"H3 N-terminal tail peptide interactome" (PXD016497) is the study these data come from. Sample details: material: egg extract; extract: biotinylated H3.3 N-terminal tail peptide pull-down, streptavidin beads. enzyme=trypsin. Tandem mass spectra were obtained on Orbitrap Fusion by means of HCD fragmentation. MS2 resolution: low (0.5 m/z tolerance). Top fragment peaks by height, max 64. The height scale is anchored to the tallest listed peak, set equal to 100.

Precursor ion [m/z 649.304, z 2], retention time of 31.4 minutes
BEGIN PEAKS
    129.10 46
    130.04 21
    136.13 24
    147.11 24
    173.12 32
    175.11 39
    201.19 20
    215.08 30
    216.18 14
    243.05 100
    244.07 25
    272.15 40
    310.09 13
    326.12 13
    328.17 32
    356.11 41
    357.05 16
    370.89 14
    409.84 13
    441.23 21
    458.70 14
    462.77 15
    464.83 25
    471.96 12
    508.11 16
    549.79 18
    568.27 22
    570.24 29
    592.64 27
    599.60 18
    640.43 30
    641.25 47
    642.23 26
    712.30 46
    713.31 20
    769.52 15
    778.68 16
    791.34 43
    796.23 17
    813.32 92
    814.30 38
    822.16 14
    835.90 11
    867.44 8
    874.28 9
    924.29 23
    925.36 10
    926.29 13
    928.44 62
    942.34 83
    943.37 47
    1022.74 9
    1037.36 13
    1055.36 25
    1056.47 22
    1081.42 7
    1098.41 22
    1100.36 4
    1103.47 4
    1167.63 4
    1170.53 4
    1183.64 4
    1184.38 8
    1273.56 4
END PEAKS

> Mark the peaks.
175.11 y1+ | 441.23 y3+ | 570.24 y4+ | 641.25 y5+ | 712.30 y6+ | 813.32 y7+ | 942.34 y8+ | 471.96 y8++ | 1055.36 y9+ | 1184.38 y10+ | 592.64 y10++ | 243.05 b2+ | 356.11 b3+ | 462.77 y8-H2O++ | 1167.63 y10-NH3+ | 568.27 b5-H2O+ | 215.08 a2+ | 328.17 a3+ | 640.43 precursor-H2O++ | 642.23 y5+ iso1 | 713.31 y6+ iso1 | 814.30 y7+ iso1 | 943.37 y8+ iso1

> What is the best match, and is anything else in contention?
{"(+42.01)-AELETAAEHER": "firm, 99%"}

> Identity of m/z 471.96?
That peak, m/z 471.96, is y8++: the last 8 residues (ETAAEHER), charge 2+.

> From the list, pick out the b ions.
b2 and b3.

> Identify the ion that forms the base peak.
The peak at m/z 243.05 belongs to b2+, i.e. the first 2 residues (AE), charge 1+.

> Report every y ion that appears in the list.
y1, y3, y4, y5, y6, y7, y8, y9 and y10.